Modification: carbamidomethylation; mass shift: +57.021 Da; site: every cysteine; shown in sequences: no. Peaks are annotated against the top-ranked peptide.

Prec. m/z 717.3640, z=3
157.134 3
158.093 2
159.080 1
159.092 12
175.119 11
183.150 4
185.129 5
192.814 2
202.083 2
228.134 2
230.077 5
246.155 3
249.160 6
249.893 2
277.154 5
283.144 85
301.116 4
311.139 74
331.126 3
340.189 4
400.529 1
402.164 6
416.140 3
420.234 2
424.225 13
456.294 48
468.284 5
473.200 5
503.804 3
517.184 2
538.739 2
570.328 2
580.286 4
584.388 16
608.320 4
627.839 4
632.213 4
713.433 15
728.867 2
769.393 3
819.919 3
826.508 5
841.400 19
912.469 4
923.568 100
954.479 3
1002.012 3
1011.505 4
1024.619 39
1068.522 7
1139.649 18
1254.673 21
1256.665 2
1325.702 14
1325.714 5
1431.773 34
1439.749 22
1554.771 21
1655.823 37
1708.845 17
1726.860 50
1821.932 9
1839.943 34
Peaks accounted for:
923.568  y8
283.144  a2
311.139  b2
1726.860  y16
456.294  y4
1024.619  y9
1655.823  y15
1839.943  y17
1439.749  y13
1554.771  y14
1254.673  y11
1139.649  y10
1708.845  y16-H2O
584.388  y5
713.433  y6
1325.702  y12
424.225  b3
175.119  y1
1821.932  y17-H2O
402.164  int ATDN
249.160  int YL-CO
277.154  int YL
185.129  int LA
468.284  int PIEK
826.508  y7
230.077  int DN
627.839  y11++
301.116  int DNA
340.189  int PIE
1002.012  y18++
416.140  int DNAD
246.155  y2
157.134  int LA-CO
503.804  y9-H2O++
331.126  int TDN
570.328  y10++
202.083  int DN-CO
158.093  y1-NH3
Likeliest peptide: FYLATDNADDTPIEKPLAR
Assignment confidence: 99%
Precursor mass error: +0.5 ppm
Matched intensity: 84%
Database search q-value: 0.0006

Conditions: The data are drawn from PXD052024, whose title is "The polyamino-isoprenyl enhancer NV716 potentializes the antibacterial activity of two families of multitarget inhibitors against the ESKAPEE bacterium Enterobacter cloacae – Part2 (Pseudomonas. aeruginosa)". The specimen is from Pseudomonas aeruginosa BWHPSA046. Proteolytic enzyme: trypsin. The instrument used was Q Exactive Plus. Peaks come from MaxQuant's processed lists, in which most multiply charged fragments are given as 1+.